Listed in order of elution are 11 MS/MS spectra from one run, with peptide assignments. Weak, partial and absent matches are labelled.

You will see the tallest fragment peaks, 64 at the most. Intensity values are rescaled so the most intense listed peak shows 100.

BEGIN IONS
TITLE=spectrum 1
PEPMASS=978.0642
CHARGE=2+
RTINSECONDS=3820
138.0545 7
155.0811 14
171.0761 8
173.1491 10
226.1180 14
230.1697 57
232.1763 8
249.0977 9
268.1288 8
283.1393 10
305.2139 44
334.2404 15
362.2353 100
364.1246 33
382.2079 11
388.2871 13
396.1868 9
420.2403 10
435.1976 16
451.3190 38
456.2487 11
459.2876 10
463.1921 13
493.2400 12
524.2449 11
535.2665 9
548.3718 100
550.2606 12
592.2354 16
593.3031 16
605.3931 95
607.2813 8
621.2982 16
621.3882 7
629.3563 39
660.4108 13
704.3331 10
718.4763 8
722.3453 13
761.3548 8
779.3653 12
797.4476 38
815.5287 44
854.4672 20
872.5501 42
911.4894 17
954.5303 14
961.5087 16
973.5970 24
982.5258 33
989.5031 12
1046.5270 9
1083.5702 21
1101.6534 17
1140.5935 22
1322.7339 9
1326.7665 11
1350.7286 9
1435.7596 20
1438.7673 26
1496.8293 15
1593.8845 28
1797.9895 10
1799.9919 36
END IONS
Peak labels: {"451.3190": "y1 +K(+304.21)", "548.3718": "y2 +P", "605.3931": "y3 +G", "718.4763": "y4 +L", "815.5287": "y5 +P", "872.5501": "y6 +G", "973.5970": "y7 +T", "1101.6534": "y9 +GA", "1326.7665": "y11 +PQ", "1496.8293": "y13 +P(+15.99)G", "1593.8845": "y14 +P", "797.4476": "y14^2", "362.2353": "b1 +(+304.21)-G", "459.2876": "b2 +P", "629.3563": "b4 +P(+15.99)G", "854.4672": "b6 +PQ", "911.4894": "b7 +G", "982.5258": "b8 +A", "1083.5702": "b9 +T", "1140.5935": "b10 +G", "1350.7286": "b12 +PL", "334.2404": "a1", "954.5303": "a8", "1322.7339": "a12", "155.0811": "int. GP", "171.0761": "int. P(+15.99)G", "226.1180": "int. PQ", "268.1288": "int. PP(+15.99)G", "283.1393": "int. GPQ", "396.1868": "int. P(+15.99)GPQ", "493.2400": "int. PP(+15.99)GPQ", "524.2449": "int. P(+15.99)GPQGA", "550.2606": "int. PP(+15.99)GPQG", "305.2139": "tag ion"}
Assignment: (+304.21)-GPP(+15.99)GPQGATGPLGPK(+304.21) - medium
Observed mass: 1954.114 Da

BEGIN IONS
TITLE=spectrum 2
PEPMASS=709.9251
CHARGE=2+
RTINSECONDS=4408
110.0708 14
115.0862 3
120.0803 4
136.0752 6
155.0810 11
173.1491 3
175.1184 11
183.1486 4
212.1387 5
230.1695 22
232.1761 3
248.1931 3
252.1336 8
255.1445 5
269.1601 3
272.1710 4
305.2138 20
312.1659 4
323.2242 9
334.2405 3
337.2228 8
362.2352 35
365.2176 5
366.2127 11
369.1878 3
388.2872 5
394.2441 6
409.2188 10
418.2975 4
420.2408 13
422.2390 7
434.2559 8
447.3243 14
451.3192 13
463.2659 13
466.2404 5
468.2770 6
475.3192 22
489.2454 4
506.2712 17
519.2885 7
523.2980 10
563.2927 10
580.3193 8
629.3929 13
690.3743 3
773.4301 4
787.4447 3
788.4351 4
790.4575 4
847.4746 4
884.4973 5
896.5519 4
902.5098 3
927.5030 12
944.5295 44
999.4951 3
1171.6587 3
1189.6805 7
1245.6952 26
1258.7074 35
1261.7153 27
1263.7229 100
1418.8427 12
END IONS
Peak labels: {"175.1184": "y1 +R", "272.1710": "y2 +P", "523.2980": "y5 +PPG", "580.3193": "y6 +G", "790.4575": "y8 +PI", "847.4746": "y9 +G", "944.5295": "y10 +P", "362.2352": "b1 +(+304.21)-G", "475.3192": "b2 +I", "629.3929": "b4 +PG", "896.5519": "b7 +PIG", "255.1445": "y2-NH3", "312.1659": "y3-NH3", "409.2188": "y4-NH3", "506.2712": "y5-NH3", "563.2927": "y6-NH3", "773.4301": "y8-NH3", "927.5030": "y10-NH3", "334.2405": "a1", "447.3243": "a2", "1418.8427": "precursor", "252.1336": "int. PGP", "365.2176": "int. IPGP", "422.2390": "int. PGPIG", "519.2885": "int. PGPIGP", "305.2138": "tag ion"}
Assignment: (+304.21)-GIPGPIGPPGPR - low; (+304.21)-GLPGPIGPPGPR - low
The sequence fits with Ile and with Leu.
Observed mass: 1417.836 Da

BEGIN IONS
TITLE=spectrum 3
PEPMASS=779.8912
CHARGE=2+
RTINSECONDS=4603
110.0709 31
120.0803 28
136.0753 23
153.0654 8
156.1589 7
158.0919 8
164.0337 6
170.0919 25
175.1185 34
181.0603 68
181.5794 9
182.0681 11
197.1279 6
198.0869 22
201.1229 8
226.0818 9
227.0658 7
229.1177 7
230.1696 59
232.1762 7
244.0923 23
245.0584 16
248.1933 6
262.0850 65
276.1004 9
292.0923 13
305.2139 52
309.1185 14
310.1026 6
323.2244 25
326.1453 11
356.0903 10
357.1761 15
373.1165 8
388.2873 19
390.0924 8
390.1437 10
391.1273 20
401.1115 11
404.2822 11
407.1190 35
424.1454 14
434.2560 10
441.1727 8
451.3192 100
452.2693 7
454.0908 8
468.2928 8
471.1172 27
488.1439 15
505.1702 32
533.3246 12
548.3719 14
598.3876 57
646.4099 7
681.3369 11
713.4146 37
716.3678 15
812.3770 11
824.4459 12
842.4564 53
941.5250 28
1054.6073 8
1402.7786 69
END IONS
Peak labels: {"451.3192": "y1 +K(+304.21)", "598.3876": "y2 +F", "713.4146": "y3 +D", "842.4564": "y4 +E", "941.5250": "y5 +V", "1054.6073": "y6 +L", "262.0850": "b2 +NM(+15.99)", "390.1437": "b3 +Q", "505.1702": "b4 +D", "824.4459": "y4-H2O", "198.0869": "b2-CH4SO", "245.0584": "b2-NH3", "326.1453": "b3-CH4SO", "373.1165": "b3-NH3", "441.1727": "b4-CH4SO", "488.1439": "b4-NH3", "357.1761": "int. QDL", "391.1273": "int. M(+15.99)QD", "120.0803": "Imm-F", "305.2139": "tag ion"}
Assignment: NM(+15.99)QDLVEDFK(+304.21) - high
Bonds covered: 8 of 9; Observed mass: 1557.768 Da

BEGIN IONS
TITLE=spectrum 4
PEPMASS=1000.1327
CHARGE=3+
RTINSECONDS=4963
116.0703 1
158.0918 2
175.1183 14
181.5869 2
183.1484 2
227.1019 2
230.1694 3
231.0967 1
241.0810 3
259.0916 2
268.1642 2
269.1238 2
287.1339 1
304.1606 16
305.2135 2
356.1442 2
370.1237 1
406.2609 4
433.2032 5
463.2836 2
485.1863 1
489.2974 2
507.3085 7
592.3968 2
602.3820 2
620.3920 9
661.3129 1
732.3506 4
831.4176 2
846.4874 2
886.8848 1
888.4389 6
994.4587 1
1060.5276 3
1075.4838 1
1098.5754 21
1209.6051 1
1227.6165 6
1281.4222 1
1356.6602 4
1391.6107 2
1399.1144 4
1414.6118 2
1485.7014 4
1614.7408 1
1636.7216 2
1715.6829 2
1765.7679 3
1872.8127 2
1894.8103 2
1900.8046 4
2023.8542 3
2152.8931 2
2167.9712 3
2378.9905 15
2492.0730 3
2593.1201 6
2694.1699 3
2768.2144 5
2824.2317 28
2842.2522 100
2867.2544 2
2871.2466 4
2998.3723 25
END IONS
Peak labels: {"175.1183": "y1 +R", "304.1606": "y2 +E", "433.2032": "y3 +E", "661.3129": "y5 +VE", "732.3506": "y6 +A", "831.4176": "y7 +V", "888.4389": "y8 +G", "1098.5754": "y10 +PI", "1227.6165": "y11 +E", "1356.6602": "y12 +E", "1485.7014": "y13 +E", "1614.7408": "y14 +E", "1894.8103": "y16 +E(+21.98)E", "2023.8542": "y17 +E", "2152.8931": "y18 +E", "2378.9905": "y20 +PE", "2492.0730": "y21 +I", "2593.1201": "y22 +T", "406.2609": "b1 +(+304.21)-T", "507.3085": "b2 +T", "620.3920": "b3 +I", "846.4874": "b5 +PE", "1900.8046": "b13", "2167.9712": "b16 +PIG", "158.0918": "y1-NH3", "287.1339": "y2-NH3", "1209.6051": "y11-H2O", "489.2974": "b2-H2O", "602.3820": "b3-H2O", "592.3968": "a3", "1872.8127": "a13", "994.4587": "precursor-NH3^3", "2998.3723": "precursor", "227.1019": "int. PE", "231.0967": "int. EE-CO", "241.0810": "int. EE-H2O", "259.0916": "int. EE", "268.1642": "int. PIG", "356.1442": "int. PEE", "485.1863": "int. PEEE", "305.2135": "tag ion"}
Assignment: (+304.21)-TTIPEEEEEEEEEPIGVAVEEER plus a sodium ion in place of a proton (+21.982 Da), site not determined - fairly high
Observed mass: 2997.376 Da

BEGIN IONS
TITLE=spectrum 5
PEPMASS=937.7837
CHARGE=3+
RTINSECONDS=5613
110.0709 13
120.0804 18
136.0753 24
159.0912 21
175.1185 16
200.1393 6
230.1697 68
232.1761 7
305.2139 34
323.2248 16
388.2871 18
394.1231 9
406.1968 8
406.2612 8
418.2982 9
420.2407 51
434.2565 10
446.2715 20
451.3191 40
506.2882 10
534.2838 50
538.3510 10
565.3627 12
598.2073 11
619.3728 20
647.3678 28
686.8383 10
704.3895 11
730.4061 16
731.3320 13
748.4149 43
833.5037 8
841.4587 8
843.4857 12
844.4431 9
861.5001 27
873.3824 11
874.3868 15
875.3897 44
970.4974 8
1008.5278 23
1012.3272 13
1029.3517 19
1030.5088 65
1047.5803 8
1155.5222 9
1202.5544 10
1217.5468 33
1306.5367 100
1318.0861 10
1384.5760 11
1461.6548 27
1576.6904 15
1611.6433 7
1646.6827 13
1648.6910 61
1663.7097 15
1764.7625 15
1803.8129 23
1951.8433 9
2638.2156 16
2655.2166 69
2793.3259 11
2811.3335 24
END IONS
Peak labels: {"451.3191": "y1 +K(+304.21)", "565.3627": "y2 +N", "844.4431": "y4 +E(+21.98)Q", "1030.5088": "y6 +GE", "1202.5544": "y8 +GD", "1461.6548": "y10 +MQ", "731.3320": "y10^2", "1576.6904": "y11 +D", "1663.7097": "y12 +S", "1764.7625": "y13 +T", "420.2407": "b1 +(+304.21)-D", "534.2838": "b2 +N", "647.3678": "b3 +L", "748.4149": "b4 +T", "861.5001": "b5 +L", "1047.5803": "b6 +W", "1646.6827": "y12-NH3", "730.4061": "b4-H2O", "843.4857": "b5-H2O", "506.2882": "a2", "619.3728": "a3", "833.5037": "a5", "2811.3335": "precursor", "159.0912": "Imm-W", "305.2139": "tag ion"}
Assignment: (+304.21)-DNLTLWTSDMQGDGEEQNK(+304.21), carrying a sodium ion in place of a proton (+21.982 Da) at an undetermined site - fairly high
Observed mass: 2810.329 Da

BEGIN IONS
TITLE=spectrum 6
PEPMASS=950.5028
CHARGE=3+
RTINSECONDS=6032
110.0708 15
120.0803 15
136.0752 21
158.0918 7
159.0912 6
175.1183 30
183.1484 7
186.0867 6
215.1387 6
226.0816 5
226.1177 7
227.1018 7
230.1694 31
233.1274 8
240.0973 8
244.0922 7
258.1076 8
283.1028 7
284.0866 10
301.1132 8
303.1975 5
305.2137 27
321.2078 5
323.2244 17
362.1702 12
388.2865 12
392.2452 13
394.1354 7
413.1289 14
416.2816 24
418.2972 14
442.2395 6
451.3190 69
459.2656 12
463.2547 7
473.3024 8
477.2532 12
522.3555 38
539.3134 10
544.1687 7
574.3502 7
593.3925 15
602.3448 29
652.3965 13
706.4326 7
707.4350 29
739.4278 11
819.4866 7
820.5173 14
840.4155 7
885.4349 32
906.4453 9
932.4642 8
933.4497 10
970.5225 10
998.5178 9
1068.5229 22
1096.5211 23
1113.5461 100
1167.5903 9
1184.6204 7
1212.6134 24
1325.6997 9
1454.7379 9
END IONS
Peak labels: {"451.3190": "y1 +K(+304.21)", "522.3555": "y2 +A", "593.3925": "y3 +A", "707.4350": "y4 +N", "820.5173": "y5 +I", "418.2972": "b1 +(+304.21)-L", "1212.6134": "b8", "1325.6997": "b9 +L", "1454.7379": "b10 +E", "932.4642": "y14-H2O^2", "933.4497": "b14-NH3^2", "1184.6204": "a8", "283.1028": "int. EGN-H2O", "301.1132": "int. EGN", "110.0708": "Imm-H", "120.0803": "Imm-F", "305.2137": "tag ion"}
Assignment: (+304.21)-LGEHNIDELEGNEQFINAAK(+304.21) - low
Observed mass: 2848.487 Da

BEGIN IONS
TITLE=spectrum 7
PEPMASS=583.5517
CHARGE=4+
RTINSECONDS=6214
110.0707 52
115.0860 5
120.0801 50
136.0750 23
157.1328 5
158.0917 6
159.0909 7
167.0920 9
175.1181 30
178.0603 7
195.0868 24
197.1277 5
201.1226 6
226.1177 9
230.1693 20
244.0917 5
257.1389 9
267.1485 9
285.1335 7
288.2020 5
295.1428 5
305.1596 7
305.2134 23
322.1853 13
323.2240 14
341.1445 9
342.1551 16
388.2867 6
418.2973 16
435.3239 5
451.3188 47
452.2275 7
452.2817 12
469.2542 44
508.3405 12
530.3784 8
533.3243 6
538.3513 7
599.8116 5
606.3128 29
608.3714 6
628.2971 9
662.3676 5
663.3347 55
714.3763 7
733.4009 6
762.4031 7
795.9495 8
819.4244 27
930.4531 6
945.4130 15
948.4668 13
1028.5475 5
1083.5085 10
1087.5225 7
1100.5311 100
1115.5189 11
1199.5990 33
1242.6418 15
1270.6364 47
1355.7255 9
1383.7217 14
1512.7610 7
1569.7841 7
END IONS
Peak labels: {"175.1181": "y1 +R", "322.1853": "y2 +F", "469.2542": "y3 +F", "606.3128": "y4 +H", "663.3347": "y5 +G", "762.4031": "y6 +V", "819.4244": "y7 +G", "948.4668": "y8 +E", "452.2817": "b1 +(+304.21)-F", "714.3763": "b3 +FD", "1100.5311": "b6 +RDD", "1199.5990": "b7 +V", "1270.6364": "b8 +A", "1383.7217": "b9 +L", "1512.7610": "b10 +E", "1569.7841": "b11 +G", "158.0917": "y1-NH3", "305.1596": "y2-NH3", "452.2275": "y3-NH3", "930.4531": "y8-H2O", "1083.5085": "b6-NH3", "1242.6418": "a8", "1355.7255": "a9", "167.0920": "int. GH-CO", "195.0868": "int. GH", "257.1389": "int. HF-CO", "267.1485": "int. FF-CO", "285.1335": "int. HF", "295.1428": "int. FF", "342.1551": "int. GHF", "110.0707": "Imm-H", "120.0801": "Imm-F", "305.2134": "tag ion"}
Assignment: (+304.21)-FFDRDDVALEGVGHFFR - high
Bonds covered: 13 of 16; Observed mass: 2330.178 Da; Termini: one end was not made by the enzyme

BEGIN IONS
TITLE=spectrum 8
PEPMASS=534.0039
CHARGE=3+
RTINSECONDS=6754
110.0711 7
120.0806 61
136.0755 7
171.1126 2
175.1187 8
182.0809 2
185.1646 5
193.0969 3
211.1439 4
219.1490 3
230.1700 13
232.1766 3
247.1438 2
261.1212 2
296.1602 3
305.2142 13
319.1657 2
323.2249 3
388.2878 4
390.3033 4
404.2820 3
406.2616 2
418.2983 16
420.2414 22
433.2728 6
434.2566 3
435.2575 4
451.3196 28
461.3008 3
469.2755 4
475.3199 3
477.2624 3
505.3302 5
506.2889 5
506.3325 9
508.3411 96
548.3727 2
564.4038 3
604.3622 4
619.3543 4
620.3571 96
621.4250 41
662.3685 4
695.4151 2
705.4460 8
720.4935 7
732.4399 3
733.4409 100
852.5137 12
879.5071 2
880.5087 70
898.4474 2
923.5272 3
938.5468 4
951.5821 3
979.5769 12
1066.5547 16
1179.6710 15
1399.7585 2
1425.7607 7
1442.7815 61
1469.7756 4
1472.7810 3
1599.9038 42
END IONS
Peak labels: {"451.3196": "y1 +K(+304.21)", "508.3411": "y2 +G", "621.4250": "y3 +I", "720.4935": "y4 +V", "418.2983": "b1 +(+304.21)-L", "505.3302": "b2 +S", "620.3571": "b3 +N(+0.98)", "733.4409": "b4 +I", "880.5087": "b5 +F", "979.5769": "b6 +V", "390.3033": "a1", "705.4460": "a4", "852.5137": "a5", "951.5821": "a6", "171.1126": "int. IG", "219.1490": "int. FV-CO", "247.1438": "int. FV", "120.0806": "Imm-F", "305.2142": "tag ion"}
Assignment: (+304.21)-LSN(+0.98)IFVIGK(+304.21) - high
Bonds covered: 8 of 8; Observed mass: 1598.990 Da

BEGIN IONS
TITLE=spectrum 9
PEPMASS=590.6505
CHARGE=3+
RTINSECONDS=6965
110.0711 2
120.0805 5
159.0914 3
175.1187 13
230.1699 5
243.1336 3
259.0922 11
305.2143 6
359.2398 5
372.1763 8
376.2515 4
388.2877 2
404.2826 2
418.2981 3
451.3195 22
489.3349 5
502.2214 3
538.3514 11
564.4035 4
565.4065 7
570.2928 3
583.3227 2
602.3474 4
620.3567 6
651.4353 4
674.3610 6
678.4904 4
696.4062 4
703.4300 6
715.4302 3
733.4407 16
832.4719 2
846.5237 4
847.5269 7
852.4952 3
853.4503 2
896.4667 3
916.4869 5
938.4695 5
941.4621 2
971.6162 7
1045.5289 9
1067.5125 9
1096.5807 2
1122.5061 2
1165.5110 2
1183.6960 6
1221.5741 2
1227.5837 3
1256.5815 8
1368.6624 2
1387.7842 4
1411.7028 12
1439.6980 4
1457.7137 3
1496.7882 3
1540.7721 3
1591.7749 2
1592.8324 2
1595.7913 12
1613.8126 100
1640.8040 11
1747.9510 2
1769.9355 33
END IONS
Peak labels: {"175.1187": "y1 +R", "359.2398": "y3 +IA", "674.3610": "y5 +WE", "938.4695": "y7 +LE(+21.98)", "1067.5125": "y8 +E", "376.2515": "b1 +(+304.21)-A", "489.3349": "b2 +L", "703.4300": "b4 +VD", "832.4719": "b5 +E", "1096.5807": "b7 +LE(+21.98)", "1411.7028": "b9 +WE", "1165.5110": "y9-NH3", "1769.9355": "precursor", "159.0914": "Imm-W", "305.2143": "tag ion"}
Assignment: (+304.21)-ALVDELEWEIAR and a sodium ion in place of a proton (+21.982 Da), position not fixed by the fragments - fairly high
Observed mass: 1768.930 Da

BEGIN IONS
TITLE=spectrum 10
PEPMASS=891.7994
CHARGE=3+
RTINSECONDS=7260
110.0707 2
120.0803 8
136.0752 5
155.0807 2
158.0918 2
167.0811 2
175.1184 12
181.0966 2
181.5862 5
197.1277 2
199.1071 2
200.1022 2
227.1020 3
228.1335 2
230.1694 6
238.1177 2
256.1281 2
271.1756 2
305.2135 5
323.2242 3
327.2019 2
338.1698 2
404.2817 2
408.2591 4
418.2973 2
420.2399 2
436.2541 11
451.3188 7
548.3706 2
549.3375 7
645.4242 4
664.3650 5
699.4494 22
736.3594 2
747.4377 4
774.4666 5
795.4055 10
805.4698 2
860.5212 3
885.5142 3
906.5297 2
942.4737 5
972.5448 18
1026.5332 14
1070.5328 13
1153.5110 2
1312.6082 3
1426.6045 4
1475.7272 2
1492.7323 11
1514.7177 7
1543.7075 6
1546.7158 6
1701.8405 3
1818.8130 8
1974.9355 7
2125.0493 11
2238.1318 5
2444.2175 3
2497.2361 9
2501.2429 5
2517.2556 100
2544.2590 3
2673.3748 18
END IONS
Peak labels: {"175.1184": "y1 +R", "699.4494": "y6", "885.5142": "y8 +AD", "972.5448": "y9 +S", "1492.7323": "y14", "2125.0493": "y20", "2238.1318": "y21 +L", "436.2541": "b1 +(+304.21)-M", "549.3375": "b2 +L", "747.4377": "b4 +PT", "860.5212": "b5 +I", "1701.8405": "b13", "1974.9355": "b16 +SAD", "158.0918": "y1-NH3", "271.1756": "y2-NH3", "408.2591": "a1", "2673.3748": "precursor", "136.0752": "Imm-Y", "305.2135": "tag ion"}
Assignment: (+304.21)-MLPTIIADNAGYDSADLVAQLR with a sodium ion in place of a proton (+21.982 Da) (unlocalised) - low
Observed mass: 2672.376 Da

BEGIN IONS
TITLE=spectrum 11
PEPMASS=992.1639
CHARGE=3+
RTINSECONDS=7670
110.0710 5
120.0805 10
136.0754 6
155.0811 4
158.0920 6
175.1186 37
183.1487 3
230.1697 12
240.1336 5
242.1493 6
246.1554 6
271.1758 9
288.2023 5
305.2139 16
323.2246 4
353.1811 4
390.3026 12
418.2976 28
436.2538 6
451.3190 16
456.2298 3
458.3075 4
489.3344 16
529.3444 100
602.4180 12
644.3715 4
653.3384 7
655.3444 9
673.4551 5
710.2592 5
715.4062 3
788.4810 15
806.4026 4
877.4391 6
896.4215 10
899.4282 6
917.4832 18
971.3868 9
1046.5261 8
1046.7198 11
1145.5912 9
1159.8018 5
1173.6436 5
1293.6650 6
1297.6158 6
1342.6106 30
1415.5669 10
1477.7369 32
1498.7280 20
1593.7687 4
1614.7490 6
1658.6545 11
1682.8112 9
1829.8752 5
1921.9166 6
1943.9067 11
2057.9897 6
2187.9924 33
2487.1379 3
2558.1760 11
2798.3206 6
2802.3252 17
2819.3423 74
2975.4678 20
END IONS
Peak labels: {"175.1186": "y1 +R", "288.2023": "y2 +L", "458.3075": "y4 +GI", "529.3444": "y5 +A", "644.3715": "y6 +D", "715.4062": "y7 +A", "917.4832": "y9 +AM", "1046.5261": "y10 +E", "1145.5912": "y11 +V", "1477.7369": "y14 +ANF", "1614.7490": "y15 +D(+21.98)", "1943.9067": "y18 +TVE", "418.2976": "b1 +(+304.21)-L", "489.3344": "b2 +A", "602.4180": "b3 +L", "673.4551": "b4 +A", "788.4810": "b5 +D", "1682.8112": "b14", "1829.8752": "b15 +F", "2057.9897": "b17 +VE", "158.0920": "y1-NH3", "271.1758": "y2-NH3", "390.3026": "a1", "242.1493": "int. AGI", "120.0805": "Imm-F", "305.2139": "tag ion"}
Assignment: (+304.21)-LALADAGDTVEDANFVEAMADAGILR + a sodium ion in place of a proton (+21.982 Da) (site open) - fairly high
Observed mass: 2973.470 Da

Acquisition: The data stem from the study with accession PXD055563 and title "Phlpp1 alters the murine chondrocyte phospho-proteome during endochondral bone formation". In terms of species, the sample is from Mus musculus. Recorded for this sample: material: chondrocytes; extract: total protein (unenriched); fraction: 09. For digestion, trypsin was used. Note that the instrument was Orbitrap Fusion Lumos.